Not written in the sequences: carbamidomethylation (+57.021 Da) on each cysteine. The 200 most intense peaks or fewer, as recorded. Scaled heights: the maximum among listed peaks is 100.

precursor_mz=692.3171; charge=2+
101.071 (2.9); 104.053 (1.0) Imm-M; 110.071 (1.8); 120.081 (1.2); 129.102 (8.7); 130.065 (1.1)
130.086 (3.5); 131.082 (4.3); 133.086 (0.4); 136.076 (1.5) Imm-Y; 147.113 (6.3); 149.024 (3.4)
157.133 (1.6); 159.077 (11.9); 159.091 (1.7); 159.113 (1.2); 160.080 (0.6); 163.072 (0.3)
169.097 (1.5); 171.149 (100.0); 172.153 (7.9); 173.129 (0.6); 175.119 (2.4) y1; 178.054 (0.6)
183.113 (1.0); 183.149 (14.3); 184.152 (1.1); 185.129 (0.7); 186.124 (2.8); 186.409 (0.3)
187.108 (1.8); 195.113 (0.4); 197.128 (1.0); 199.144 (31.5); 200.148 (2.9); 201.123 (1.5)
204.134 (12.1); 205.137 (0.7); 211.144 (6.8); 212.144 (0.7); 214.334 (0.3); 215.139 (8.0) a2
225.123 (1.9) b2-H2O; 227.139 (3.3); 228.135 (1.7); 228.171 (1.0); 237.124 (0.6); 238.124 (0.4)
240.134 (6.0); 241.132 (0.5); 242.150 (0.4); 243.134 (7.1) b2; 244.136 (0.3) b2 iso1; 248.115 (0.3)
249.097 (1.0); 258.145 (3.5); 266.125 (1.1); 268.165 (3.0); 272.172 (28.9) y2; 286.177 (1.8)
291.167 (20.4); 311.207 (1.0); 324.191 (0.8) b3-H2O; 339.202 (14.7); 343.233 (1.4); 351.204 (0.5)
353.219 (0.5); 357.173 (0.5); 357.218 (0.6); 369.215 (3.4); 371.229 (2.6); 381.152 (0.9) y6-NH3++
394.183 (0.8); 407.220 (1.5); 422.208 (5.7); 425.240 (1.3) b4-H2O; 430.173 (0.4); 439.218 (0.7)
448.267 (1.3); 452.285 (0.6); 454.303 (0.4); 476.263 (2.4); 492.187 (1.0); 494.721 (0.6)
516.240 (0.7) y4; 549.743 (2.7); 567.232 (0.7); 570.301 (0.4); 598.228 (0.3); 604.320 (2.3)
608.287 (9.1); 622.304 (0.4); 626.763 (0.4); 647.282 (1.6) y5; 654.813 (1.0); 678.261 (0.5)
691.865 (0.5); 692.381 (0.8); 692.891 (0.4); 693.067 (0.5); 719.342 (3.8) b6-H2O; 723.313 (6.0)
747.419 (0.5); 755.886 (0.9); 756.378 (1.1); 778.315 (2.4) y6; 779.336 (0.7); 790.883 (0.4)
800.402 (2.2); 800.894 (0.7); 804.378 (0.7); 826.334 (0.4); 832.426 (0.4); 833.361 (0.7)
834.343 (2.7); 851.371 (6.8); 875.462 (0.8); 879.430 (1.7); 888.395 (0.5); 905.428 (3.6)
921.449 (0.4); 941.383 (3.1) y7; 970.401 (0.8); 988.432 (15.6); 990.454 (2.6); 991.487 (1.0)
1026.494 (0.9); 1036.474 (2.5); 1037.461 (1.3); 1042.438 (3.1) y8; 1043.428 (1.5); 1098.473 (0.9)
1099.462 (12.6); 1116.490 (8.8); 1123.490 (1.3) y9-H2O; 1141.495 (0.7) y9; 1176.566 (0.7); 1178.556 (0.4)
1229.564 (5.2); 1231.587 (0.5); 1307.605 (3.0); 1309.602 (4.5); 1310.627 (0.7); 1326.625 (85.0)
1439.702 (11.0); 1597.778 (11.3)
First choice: ELVTYMMEDPR
Conf.: 90%
Mods: none
Chemical formula: C59H94N14O20S2
Theoretical neutral mass: 1382.6210 Da
Backbone bonds with an ion: 8 of 10
Neutral mass: 1382.620 Da
Order not shown by the fragments: E1-L2, E8-D9

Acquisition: The protein sample was treated with trypsin for digestion. For these measurements the instrument was Orbitrap Fusion. Note that fragments of known charge are reported as if singly charged.